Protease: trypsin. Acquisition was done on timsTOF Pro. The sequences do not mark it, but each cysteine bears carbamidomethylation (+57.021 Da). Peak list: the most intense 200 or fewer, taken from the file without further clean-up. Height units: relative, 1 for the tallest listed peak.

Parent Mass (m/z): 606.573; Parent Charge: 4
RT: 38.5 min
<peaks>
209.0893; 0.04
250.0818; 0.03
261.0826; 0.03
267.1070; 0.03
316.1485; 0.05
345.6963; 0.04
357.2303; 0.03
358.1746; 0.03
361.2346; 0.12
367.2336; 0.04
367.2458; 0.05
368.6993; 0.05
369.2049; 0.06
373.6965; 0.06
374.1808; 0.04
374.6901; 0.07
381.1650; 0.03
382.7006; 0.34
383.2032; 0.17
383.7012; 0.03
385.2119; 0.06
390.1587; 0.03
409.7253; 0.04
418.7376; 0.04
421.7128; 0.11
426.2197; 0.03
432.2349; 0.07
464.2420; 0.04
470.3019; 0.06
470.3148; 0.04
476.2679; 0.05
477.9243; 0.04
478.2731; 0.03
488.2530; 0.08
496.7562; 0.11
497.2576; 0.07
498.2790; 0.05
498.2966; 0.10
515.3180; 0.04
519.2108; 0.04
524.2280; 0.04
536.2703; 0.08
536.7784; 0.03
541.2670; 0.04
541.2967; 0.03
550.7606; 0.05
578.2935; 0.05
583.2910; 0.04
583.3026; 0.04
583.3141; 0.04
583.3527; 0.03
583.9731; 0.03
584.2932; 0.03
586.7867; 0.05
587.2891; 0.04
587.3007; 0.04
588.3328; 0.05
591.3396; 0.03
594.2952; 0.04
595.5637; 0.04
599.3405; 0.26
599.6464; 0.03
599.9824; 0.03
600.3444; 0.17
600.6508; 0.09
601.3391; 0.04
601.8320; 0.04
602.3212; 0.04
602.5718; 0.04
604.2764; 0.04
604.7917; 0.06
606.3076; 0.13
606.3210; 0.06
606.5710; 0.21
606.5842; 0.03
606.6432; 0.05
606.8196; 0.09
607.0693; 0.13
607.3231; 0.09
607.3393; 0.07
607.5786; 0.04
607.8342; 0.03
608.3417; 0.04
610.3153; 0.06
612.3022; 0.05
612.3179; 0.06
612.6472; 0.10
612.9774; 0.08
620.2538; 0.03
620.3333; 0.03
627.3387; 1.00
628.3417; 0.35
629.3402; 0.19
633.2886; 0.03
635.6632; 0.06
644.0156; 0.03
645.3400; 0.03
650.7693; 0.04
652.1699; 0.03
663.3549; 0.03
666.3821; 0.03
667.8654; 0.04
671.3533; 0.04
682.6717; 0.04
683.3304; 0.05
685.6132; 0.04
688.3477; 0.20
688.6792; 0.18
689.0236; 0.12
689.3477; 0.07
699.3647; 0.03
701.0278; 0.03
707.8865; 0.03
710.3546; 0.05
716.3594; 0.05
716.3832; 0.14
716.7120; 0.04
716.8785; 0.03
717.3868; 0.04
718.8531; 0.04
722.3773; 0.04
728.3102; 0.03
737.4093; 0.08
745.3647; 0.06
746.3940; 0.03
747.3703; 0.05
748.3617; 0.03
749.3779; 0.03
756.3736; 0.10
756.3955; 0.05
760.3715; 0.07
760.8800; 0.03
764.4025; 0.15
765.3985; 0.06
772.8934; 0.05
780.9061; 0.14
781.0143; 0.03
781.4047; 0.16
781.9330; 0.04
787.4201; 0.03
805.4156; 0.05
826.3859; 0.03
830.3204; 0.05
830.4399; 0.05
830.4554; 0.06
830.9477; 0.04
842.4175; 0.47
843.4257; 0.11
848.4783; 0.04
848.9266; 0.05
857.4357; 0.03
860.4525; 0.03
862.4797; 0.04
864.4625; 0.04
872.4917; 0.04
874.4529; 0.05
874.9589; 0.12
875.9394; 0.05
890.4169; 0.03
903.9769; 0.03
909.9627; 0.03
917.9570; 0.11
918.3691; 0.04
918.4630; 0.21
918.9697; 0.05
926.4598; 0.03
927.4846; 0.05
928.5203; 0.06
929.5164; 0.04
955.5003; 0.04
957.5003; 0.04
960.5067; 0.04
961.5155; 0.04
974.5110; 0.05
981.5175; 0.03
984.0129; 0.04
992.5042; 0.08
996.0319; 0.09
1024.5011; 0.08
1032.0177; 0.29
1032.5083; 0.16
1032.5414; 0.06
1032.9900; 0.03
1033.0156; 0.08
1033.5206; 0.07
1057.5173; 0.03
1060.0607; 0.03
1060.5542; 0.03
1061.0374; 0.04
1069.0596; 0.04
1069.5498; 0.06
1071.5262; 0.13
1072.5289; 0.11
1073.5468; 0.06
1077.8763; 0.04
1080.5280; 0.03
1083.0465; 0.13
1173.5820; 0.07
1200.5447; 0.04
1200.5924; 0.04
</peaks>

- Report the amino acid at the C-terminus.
  Residue: lysine (K).

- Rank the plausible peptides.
  REVLEHVEPLRPYESLDTLK
ID confidence: secure, 99%

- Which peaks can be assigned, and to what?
  y3	361.2346
y4	476.2679
y7	805.4156
y11^2	667.8654
y12^2	716.3832
y12^3	477.9243
y13^2	780.9061
y14^2	830.4554
y15^3	599.6464
y18^2	1069.5498
y19^3	756.3955
b3	385.2119
b4	498.2966
b5	627.3387
b6	764.4025
b6^2	382.7006
b7^2	432.2349
b8	992.5042
b8^2	496.7562
b10^2	601.8320
b14^2	874.4529
b14^3	583.3026
b15^2	917.9570
b15^3	612.3179
b16^2	974.5110
b17^2	1032.0177
b17^3	688.3477
y7-H2O	787.4201
y12-NH3^2	707.8865
y18-NH3^2	1061.0374
b5-NH3	610.3153
b6-H2O	746.3940
b6-NH3	747.3703
b6-H2O^2	373.6965
b8-NH3^2	488.2530
b9-H2O	1071.5262
b9-H2O^2	536.2703
b11-NH3^2	671.3533
b18-H2O^2	1073.5468
a4	470.3019
a5	599.3405
precursor-NH3^4	602.3212
precursor^4	606.5710
internal-EH	267.1070
internal-SLD	316.1485
internal-PYE	390.1587
b6^2 M+1	383.2032
b6^2 M+2	383.7012
b8^2 M+1	497.2576
y15^3 M+1	599.9824
a5 M+1	600.3444
precursor-NH3^4 M+1	602.5718
precursor^4 M+1	606.8196
precursor^4 M+2	607.0693
precursor^4 M+3	607.3231
b15^3 M+1	612.6472
b15^3 M+2	612.9774
b5 M+1	628.3417
b5 M+2	629.3402
b17^3 M+1	688.6792
y12^2 M+1	716.8785
y12^2 M+2	717.3868
y13^2 M+1	781.4047
b15^2 M+1	918.4630
b15^2 M+2	918.9697
b9-H2O M+1	1072.5289

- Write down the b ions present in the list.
  b3, b4, b5, b6, b7, b8, b10, b14, b15, b16 and b17.

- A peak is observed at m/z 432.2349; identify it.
  mz=432.2349; ion=b7^2; description=the first 7 residues (REVLEHV), charge 2+

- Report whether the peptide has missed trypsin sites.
  Cleavage was missed after R1, for a total of 1.